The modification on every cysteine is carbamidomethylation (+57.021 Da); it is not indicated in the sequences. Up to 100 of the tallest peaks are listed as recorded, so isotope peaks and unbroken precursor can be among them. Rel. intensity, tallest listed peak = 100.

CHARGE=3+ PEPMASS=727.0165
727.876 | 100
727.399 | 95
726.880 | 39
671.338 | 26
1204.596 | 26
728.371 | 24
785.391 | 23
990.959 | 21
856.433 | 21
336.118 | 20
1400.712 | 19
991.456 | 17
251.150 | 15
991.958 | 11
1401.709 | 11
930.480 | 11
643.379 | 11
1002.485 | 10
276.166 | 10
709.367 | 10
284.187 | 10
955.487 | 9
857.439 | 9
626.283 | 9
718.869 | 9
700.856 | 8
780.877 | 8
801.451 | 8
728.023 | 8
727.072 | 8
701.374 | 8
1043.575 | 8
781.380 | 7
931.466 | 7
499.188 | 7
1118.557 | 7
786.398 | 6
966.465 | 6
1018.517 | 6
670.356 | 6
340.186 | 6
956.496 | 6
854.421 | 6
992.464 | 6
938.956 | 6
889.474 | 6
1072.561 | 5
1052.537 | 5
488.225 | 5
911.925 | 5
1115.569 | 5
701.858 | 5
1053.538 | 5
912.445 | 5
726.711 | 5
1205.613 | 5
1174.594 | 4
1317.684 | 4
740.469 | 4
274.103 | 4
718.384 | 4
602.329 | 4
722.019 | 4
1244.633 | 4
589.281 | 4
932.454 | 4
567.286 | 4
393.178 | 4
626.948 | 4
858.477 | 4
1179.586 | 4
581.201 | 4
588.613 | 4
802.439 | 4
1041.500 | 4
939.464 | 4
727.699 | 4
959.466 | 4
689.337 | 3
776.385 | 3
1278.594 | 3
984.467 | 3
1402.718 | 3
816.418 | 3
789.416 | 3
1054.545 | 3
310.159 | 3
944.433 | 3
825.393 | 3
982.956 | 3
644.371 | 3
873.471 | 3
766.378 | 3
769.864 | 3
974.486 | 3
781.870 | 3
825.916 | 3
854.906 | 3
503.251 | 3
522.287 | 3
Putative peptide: VVGTDFCPEMLESAPAKAEK (99%)
Precursor error: -2.8 ppm
Share of listed intensity explained: 18%
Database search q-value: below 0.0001
Precursor neutral mass: 2178.028 Da
Order taken from the database: G3-T4, P8-M10, S13-A14, P15-K20
Marked peaks: 522.29 is y10^2 | 643.38 is y6 | 700.86 is y13^2 | 780.88 is y14^2 | 781.38 is y14^2+i | 801.45 is y8 | 854.42 is y15^2 | 911.93 is y16^2 | 930.48 is y9 | 990.96 is y18^2 | 991.46 is y18^2+i | 991.96 is y18^2+2i | 992.46 is y18^2+3i | 1043.58 is y10 | 1400.71 is y13 | 1401.71 is y13+i | 1402.72 is y13+2i

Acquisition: Taxonomy: Myxococcus xanthus. Cells with biotin 100 µM and cephalexin 35 µg/ml for 4 h; RIPA lysis, streptavidin bead enrichment, on-bead trypsin digest, C18 desalting; nanoLC C18 40 min gradient, Orbitrap Exploris 480, data-dependent acquisition. The sample: material: cells; treatment: biotin 100 µM and cephalexin 35 µg/ml; time: 4 h; medium: 1% CTT liquid medium; extract: streptavidin enrichment of biotinylated proteins, on-bead tryptic digest. Enzyme used for proteolysis: trypsin. Which instrument and fragmentation? Orbitrap Exploris 480 and HCD.